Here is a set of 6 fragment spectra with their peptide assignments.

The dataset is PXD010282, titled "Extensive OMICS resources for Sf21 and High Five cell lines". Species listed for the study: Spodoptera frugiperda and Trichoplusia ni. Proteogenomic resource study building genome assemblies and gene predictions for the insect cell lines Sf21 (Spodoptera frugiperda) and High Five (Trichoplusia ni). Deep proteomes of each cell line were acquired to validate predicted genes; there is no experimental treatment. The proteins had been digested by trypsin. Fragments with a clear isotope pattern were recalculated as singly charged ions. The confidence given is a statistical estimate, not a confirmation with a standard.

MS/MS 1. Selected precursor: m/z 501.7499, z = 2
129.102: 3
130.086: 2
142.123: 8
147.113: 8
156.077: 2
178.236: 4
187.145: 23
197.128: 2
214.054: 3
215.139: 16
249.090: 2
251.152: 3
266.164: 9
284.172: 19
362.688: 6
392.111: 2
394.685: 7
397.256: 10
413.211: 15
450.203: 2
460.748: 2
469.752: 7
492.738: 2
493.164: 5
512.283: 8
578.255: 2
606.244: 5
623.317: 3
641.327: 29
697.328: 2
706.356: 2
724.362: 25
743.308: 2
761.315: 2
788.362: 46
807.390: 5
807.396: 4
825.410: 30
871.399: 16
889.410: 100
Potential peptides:
  ITM[+15.9949]EDIHK (very high)
Bond coverage: 7 of 7
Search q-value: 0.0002
Measured neutral mass: 1001.485 Da
Order not shown by the fragments: none
Explained peaks: {"129.102": "y1-H2O", "130.086": "y1-NH3", "147.113": "y1", "187.145": "a2", "197.128": "b2-H2O", "215.139": "b2", "249.090": "internal TM[+15.9949]", "251.152": "internal IH", "266.164": "y2-H2O", "284.172": "y2", "362.688": "y6-CH4SO++", "392.111": "internal M[+15.9949]ED", "394.685": "y6++", "397.256": "y3", "469.752": "precursor-CH4SO++", "493.164": "internal TM[+15.9949]ED", "512.283": "y4", "606.244": "b5", "623.317": "y5-H2O", "641.327": "y5", "724.362": "y6-CH4SO", "788.362": "y6", "825.410": "y7-CH4SO", "871.399": "y7-H2O", "889.410": "y7"}

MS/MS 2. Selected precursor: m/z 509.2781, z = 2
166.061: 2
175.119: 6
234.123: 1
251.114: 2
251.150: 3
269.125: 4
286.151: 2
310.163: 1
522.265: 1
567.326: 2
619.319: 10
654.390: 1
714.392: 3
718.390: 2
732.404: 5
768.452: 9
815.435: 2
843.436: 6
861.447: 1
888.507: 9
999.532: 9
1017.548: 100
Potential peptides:
  ERIPAFER (very high)
Bond coverage: 7 of 7
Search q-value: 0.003
Measured neutral mass: 1016.542 Da
Order not shown by the fragments: none
Explained peaks: {"175.119": "y1", "269.125": "b2-NH3", "286.151": "b2", "310.163": "y5++", "522.265": "y4", "567.326": "b5", "619.319": "y5", "714.392": "b6", "732.404": "y6", "815.435": "a7", "843.436": "b7", "888.507": "y7", "1017.548": "precursor"}

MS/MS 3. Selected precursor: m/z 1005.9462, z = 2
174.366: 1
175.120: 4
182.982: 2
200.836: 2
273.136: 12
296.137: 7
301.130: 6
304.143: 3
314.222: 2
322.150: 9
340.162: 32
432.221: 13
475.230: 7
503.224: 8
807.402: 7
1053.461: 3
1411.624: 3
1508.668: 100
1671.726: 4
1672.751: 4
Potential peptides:
  TTHYPSGDVMDIFDAADR (high)
Bond coverage: 7 of 17
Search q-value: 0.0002
Measured neutral mass: 2009.878 Da
Order not shown by the fragments: T1-H3, S6-V9, M10-D11, I12-D14, A15-D17
Explained peaks: {"175.120": "y1", "273.136": "internal HY-CO", "301.130": "internal HY", "322.150": "b3-H2O", "340.162": "b3", "432.221": "y4", "475.230": "a4", "503.224": "b4", "807.402": "y7", "1053.461": "y9", "1411.624": "y13", "1508.668": "y14", "1671.726": "y15"}

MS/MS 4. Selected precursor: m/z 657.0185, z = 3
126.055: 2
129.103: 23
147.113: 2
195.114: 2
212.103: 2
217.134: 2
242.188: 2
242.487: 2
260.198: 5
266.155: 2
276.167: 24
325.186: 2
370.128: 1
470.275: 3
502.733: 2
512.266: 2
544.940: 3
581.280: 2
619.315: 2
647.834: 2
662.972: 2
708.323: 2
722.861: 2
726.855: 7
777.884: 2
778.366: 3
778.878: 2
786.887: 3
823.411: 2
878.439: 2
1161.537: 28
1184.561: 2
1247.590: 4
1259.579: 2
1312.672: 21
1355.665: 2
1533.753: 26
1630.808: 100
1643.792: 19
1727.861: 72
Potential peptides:
  KIPPPFKPQVESETDTR (high)
Bond coverage: 6 of 16
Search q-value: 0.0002
Measured neutral mass: 1968.034 Da
Order not shown by the fragments: K1-I2, P5-K7, P8-E11, S12-D15, T16-R17
Explained peaks: {"195.114": "internal PP", "242.188": "b2", "276.167": "y2", "325.186": "internal PQV", "470.275": "internal PPFK", "581.280": "y10++", "708.323": "y6", "1161.537": "y10", "1533.753": "y13", "1630.808": "y14", "1727.861": "y15"}

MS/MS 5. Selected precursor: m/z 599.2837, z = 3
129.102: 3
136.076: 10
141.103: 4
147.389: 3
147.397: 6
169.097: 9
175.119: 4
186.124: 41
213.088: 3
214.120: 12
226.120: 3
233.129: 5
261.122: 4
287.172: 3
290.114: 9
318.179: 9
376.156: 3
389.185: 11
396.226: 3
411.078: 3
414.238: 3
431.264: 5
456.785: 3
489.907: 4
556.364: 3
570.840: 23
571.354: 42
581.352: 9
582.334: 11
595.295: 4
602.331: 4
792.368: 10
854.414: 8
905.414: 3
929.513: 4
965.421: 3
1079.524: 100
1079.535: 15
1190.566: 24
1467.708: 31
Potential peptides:
  NVDPYQPQHDQLADR (high)
Bond coverage: 6 of 14
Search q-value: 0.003
Measured neutral mass: 1794.829 Da
Order not shown by the fragments: N1-V2, P4-Q6, P7-Q8, H9-D10, Q11-D14
Explained peaks: {"136.076": "imm. Y", "175.119": "y1", "186.124": "a2", "213.088": "internal DP", "214.120": "b2", "226.120": "internal QP", "389.185": "internal PYQ", "489.907": "y12+++", "595.295": "y10-H2O++", "602.331": "y5", "854.414": "y7", "1079.524": "y9", "1190.566": "y10-NH3", "1467.708": "y12"}

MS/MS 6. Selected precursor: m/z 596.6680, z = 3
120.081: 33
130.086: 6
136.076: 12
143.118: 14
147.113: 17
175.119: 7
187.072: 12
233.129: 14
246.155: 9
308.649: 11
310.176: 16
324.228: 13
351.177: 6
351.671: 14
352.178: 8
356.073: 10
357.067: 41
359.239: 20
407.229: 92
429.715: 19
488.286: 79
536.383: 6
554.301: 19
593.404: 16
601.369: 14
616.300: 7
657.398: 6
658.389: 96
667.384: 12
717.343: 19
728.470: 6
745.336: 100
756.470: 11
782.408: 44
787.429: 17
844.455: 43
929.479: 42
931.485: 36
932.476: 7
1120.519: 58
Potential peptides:
  VPLILGYTSGEGIEIAR (very high)
Bond coverage: 12 of 16
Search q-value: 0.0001
Measured neutral mass: 1786.982 Da
Order not shown by the fragments: V1-L5
Explained peaks: {"136.076": "imm. Y", "175.119": "y1", "246.155": "y2", "324.228": "internal PLI", "359.239": "y3", "488.286": "y4", "536.383": "b5", "593.404": "b6", "601.369": "y5", "657.398": "internal PLILGY", "658.389": "y6", "728.470": "a7", "756.470": "b7", "787.429": "y7", "844.455": "y8", "931.485": "y9"}